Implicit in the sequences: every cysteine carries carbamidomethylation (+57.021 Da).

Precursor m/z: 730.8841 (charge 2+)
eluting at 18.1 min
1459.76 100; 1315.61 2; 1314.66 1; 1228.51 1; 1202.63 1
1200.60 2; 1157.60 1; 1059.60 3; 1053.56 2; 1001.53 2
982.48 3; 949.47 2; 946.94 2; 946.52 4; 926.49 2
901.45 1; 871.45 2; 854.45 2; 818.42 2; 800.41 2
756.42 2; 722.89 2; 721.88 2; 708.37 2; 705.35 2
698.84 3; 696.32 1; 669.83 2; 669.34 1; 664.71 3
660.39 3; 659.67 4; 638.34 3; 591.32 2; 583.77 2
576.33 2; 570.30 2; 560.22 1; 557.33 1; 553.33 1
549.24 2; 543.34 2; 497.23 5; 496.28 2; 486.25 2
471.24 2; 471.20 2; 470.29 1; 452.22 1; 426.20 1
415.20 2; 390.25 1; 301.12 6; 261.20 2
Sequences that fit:
1. ANDTIKLDLESNK 0.90
PTMs: none
Elemental formula: C61H105N17O24
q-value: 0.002
Precursor neutral mass: 1459.754 Da
Order not fixed by the main ion series: A1-N2, D3-T4, L9-S11
Ion assignments: 497.23 -> b5-18; 638.34 -> y11^2; 705.35 -> y6; 721.88 -> prec-18^2; 756.42 -> b7; 800.41 -> y7-18; 818.42 -> y7; 871.45 -> b8; 946.52 -> y8; 1059.60 -> y9; 1200.60 -> b11; 1314.66 -> b12

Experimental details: The sample comes from Nicotiana benthamiana. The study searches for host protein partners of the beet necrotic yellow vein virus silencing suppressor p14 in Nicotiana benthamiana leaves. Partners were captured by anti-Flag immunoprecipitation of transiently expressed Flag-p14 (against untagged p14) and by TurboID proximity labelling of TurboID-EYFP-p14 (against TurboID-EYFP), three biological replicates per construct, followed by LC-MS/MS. The sample: material: leaf; treatment: TurboID-EYFP-p14 (bait); extract: streptavidin enrichment of biotinylated proteins; dose: 200 µM biotin; time: 40 h post-infiltration plus 6 h biotin; method: timsTOF Pro 2, DDA. The proteins had been digested by trypsin.